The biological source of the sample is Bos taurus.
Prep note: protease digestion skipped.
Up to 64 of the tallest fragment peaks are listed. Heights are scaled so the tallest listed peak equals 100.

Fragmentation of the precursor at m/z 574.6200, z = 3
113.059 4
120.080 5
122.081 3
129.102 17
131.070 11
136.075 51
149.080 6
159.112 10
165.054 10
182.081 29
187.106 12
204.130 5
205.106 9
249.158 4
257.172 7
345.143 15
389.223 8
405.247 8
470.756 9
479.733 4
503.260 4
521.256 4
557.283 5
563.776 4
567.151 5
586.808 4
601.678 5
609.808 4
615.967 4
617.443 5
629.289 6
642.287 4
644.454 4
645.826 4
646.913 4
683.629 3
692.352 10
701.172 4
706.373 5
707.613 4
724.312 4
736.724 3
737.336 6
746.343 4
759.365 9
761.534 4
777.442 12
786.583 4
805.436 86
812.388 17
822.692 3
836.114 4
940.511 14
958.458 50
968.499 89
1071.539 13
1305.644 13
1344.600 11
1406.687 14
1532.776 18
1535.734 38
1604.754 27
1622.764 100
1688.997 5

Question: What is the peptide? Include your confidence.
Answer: VSETSFLPKDDHSFL
Assignment confidence: secure, 99%

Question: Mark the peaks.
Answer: 503.260 y4 | 958.458 y8 | 479.733 y8++ | 1071.539 y9 +L | 609.808 y10++ +F | 1305.644 y11 +S | 1406.687 y12 +T | 1535.734 y13 +E | 1622.764 y14 +S | 187.106 b2 +VS | 759.365 y13-H2O++ | 1604.754 y14-H2O | 159.112 a2 | 120.080 imm. F